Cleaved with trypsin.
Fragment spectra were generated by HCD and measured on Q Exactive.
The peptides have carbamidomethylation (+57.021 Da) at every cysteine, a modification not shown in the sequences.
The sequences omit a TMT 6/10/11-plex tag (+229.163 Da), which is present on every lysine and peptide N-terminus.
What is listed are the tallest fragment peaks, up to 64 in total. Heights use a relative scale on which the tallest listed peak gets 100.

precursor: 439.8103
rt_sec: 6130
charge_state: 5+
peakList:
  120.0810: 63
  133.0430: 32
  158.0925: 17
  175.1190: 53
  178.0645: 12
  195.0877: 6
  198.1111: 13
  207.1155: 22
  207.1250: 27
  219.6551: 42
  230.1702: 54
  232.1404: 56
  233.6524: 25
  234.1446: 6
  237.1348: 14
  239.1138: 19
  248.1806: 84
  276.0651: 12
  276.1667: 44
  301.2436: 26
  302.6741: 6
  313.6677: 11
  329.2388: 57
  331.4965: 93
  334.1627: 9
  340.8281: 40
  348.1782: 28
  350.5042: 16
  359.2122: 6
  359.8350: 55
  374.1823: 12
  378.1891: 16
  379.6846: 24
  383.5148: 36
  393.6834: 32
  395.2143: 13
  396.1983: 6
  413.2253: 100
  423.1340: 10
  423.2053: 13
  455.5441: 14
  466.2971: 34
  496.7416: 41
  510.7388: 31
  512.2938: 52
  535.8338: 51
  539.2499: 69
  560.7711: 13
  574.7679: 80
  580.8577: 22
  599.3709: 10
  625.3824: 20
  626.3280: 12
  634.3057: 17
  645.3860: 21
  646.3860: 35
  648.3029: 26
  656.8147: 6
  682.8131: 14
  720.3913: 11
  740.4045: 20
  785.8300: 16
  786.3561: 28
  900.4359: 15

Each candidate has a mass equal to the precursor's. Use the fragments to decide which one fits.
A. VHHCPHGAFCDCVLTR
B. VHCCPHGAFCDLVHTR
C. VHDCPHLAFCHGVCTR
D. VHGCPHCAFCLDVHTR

Choice B, VHCCPHGAFCDLVHTR.

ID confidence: near certain, 99%
Annotated peaks: 175.1190 is y1 | 276.1667 is y2 | 413.2253 is y3 | 207.1155 is y3^2 | 512.2938 is y4 | 625.3824 is y5 | 740.4045 is y6 | 900.4359 is y7 | 656.8147 is y11^2 | 329.2388 is b1 | 466.2971 is b2 | 233.6524 is b2^2 | 626.3280 is b3 | 313.6677 is b3^2 | 786.3561 is b4 | 393.6834 is b4^2 | 510.7388 is b6^2 | 340.8281 is b6^3 | 539.2499 is b7^2 | 359.8350 is b7^3 | 574.7679 is b8^2 | 383.5148 is b8^3 | 648.3029 is b9^2 | 785.8300 is b11^2 | 158.0925 is y1-17 | 395.2143 is y3-18 | 396.1983 is y3-17 | 198.1111 is y3-18^2 | 301.2436 is a1 | 195.0877 is internal HG | 237.1348 is internal VH | 239.1138 is internal HT | 276.0651 is internal CD | 423.1340 is internal FCD | 120.0810 is Imm-F | 133.0430 is Imm-C(cam) | 230.1702 is intact tag